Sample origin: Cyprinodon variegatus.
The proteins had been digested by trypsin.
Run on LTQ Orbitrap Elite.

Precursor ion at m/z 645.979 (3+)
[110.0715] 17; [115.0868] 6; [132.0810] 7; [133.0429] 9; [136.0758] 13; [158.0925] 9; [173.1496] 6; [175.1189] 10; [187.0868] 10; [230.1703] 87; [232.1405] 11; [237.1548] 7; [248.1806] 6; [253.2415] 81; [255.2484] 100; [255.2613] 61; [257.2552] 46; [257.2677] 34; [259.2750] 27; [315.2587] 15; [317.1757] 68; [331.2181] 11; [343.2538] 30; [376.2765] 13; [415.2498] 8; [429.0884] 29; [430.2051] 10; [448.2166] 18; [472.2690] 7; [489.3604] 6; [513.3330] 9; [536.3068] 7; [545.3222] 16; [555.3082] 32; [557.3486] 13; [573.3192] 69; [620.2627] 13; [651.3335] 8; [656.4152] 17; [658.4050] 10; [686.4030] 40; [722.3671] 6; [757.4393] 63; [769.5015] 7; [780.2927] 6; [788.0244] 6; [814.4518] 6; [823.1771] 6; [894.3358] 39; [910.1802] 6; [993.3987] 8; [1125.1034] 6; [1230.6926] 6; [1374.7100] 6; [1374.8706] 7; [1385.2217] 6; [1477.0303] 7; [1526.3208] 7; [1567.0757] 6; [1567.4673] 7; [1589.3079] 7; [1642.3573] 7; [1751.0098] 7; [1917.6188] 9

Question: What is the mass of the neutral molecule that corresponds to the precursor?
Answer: 1934.915 Da, calculated as (m/z − 1.00728) × 3.

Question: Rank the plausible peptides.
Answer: [+229.1629]-GQGTIAWVNC[+57.0215]GDSEGR
How sure: 0.99

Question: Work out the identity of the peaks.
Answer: 133.0429 (C(cam) immonium), 158.0925 (y1-NH3), 175.1189 (y1), 230.1703 (intact tag), 232.1405 (y2), 415.2498 (b2), 430.2051 (y4-H2O), 448.2166 (y4), 472.2690 (b3), 545.3222 (a4), 555.3082 (b4-H2O), 573.3192 (b4), 620.2627 (y6), 658.4050 (a5), 686.4030 (b5), 757.4393 (b6), 780.2927 (y7), 894.3358 (y8), 993.3987 (y9)

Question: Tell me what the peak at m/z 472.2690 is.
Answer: m/z 472.2690 is b3: the first 3 residues (GQG), charge 1+.

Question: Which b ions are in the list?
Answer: b2, b3, b4, b5 and b6.

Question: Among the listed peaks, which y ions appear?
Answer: y1, y2, y4, y6, y7, y8 and y9.